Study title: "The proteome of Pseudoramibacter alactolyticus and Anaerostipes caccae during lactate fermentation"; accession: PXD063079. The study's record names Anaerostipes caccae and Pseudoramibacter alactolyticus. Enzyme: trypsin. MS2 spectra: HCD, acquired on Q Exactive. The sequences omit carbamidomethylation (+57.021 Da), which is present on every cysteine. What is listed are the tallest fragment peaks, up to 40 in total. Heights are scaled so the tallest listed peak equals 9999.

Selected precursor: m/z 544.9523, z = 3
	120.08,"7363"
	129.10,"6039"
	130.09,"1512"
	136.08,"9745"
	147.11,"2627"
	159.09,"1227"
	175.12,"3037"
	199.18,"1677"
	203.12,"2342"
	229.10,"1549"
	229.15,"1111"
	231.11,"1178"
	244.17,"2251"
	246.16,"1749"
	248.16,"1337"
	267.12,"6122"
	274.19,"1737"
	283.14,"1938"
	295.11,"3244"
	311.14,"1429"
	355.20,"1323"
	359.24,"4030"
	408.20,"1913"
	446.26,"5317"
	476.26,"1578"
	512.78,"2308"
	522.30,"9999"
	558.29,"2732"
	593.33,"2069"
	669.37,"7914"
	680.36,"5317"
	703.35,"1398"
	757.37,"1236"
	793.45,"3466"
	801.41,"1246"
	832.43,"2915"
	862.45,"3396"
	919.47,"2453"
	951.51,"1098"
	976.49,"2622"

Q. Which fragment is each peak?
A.
y1 +R 175.12
y2 +A 246.16
y3 +L 359.24
y4 +Y 522.30
y5 +F 669.37
y6 +Y 832.43
y7 +S 919.47
y8 +G 976.49
y12++ 703.35
b5 558.29
b8 +VGS 801.41
internal YF-CO 283.14
internal YF 311.14
F immonium 120.08
Y immonium 136.08

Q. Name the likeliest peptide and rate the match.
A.
1) VKDTNVGSYFYLAR - 99%

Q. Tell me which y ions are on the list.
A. y1, y2, y3, y4, y5, y6, y7, y8 and y12.

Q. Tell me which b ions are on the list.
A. b5 and b8.